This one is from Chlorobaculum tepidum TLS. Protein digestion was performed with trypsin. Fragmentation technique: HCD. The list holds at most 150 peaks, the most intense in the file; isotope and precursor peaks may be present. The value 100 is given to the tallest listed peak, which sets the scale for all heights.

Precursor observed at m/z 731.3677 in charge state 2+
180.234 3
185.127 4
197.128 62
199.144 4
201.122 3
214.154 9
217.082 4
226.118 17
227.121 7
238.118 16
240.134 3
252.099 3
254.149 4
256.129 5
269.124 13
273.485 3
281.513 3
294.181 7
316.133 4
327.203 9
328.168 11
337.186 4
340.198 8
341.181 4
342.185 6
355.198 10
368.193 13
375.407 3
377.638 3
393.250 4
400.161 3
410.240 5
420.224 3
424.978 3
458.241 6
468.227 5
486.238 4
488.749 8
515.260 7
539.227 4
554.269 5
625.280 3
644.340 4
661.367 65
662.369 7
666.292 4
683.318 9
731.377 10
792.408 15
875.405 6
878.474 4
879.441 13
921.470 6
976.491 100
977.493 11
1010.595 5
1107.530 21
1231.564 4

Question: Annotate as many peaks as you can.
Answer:
197.13 → int. PV
238.12 → b3-H2O
256.13 → b3
269.12 → int. PGN
294.18 → y2
316.13 → int. MPS
327.20 → a4
328.17 → int. PVM
337.19 → b4-H2O
355.20 → b4
368.19 → int. PGNV
393.25 → y3
400.16 → int. MPGN
458.24 → a5
468.23 → b5-H2O
486.24 → b5
488.75 → y9 2+
515.26 → int. PGNVF
554.27 → y10 2+
644.34 → y6-NH3
661.37 → y6
662.37 → y6 isotope
792.41 → y7
879.44 → y8
976.49 → y9
977.49 → y9 isotope
1107.53 → y10

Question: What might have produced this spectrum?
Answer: GTPVMPSMPGNVFK
Reliability: 99%

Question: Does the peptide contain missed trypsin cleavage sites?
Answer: No, none.